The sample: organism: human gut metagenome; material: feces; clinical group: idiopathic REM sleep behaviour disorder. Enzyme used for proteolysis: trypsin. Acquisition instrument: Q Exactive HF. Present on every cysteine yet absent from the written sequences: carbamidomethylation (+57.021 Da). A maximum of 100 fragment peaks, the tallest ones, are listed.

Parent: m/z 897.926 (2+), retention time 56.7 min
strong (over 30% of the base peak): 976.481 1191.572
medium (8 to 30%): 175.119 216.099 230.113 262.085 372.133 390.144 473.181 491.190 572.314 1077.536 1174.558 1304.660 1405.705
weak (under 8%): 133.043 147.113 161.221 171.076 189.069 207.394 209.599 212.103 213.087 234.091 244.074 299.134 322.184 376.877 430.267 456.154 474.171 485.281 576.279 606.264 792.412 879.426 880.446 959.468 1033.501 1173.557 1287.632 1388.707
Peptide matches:
- CTQTLNTPSGYSGGPVR (confidence 0.99)
Formula: C74H119N23O27S; Theoretical neutral mass: 1793.8366 Da; Matched intensity: 83%; Backbone bonds with an ion: 10 of 16; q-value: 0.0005; Measured neutral mass: 1793.837 Da; Order taken from the database: C1-T2, S9-Y11, G13-V16
Marked peaks: 133.04 a1, 175.12 y1, 212.10 internal GGP, 216.10 internal NT, 230.11 internal TQ, 234.09 a2, 244.07 b2-18, 262.09 b2, 299.13 internal SGGP, 372.13 b3-18, 390.14 b3, 473.18 b4-18, 485.28 y5, 491.19 b4, 572.31 y6, 879.43 y9, 976.48 y10, 1077.54 y11, 1173.56 y12-18, 1191.57 y12, 1287.63 y13-17, 1304.66 y13, 1405.71 y14